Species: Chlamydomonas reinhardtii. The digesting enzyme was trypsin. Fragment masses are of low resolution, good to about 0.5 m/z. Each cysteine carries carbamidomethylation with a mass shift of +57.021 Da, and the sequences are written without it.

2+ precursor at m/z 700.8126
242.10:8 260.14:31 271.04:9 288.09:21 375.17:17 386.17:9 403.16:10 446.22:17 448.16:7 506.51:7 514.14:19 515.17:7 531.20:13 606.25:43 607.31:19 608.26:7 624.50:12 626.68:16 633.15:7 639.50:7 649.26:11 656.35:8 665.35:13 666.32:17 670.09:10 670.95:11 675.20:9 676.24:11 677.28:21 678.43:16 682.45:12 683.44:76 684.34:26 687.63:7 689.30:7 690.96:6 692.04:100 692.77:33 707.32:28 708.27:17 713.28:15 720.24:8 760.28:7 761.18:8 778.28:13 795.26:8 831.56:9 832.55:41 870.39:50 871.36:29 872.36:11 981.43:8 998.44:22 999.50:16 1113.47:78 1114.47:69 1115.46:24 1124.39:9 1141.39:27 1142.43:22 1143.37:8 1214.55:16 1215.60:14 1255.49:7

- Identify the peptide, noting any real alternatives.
  WTDQYTCADLK
Confidence: high

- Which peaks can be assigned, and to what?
    242.10 y_2-H2O
  260.14 y_2 or a_2
  288.09 b_2
  375.17 y_3 or a_3
  403.16 b_3
  446.22 y_4
  514.14 b_4-NH3
  515.17 b_4-NH3 isotope
  531.20 b_4
  606.25 y_5
  607.31 y_5 isotope
  676.24 b_5-H2O
  677.28 b_5-NH3
  689.30 y_6-H2O
  692.04 precursor-H2O++
  692.77 precursor-NH3++
  707.32 y_6
  708.27 y_6 isotope
  778.28 b_6-NH3
  795.26 b_6
  870.39 y_7
  871.36 y_7 isotope
  981.43 y_8-NH3
  998.44 y_8
  999.50 y_8 isotope
  1113.47 y_9
  1114.47 y_9 isotope
  1124.39 b_9-NH3
  1141.39 b_9
  1142.43 b_9 isotope
  1214.55 y_10
  1215.60 y_10 isotope

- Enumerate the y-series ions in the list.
  y4, y5, y6, y7, y8, y9 and y10.

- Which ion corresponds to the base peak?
  m/z 692.04 = precursor-H2O++; the whole peptide after loss of water.

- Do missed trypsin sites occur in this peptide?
  Zero missed sites.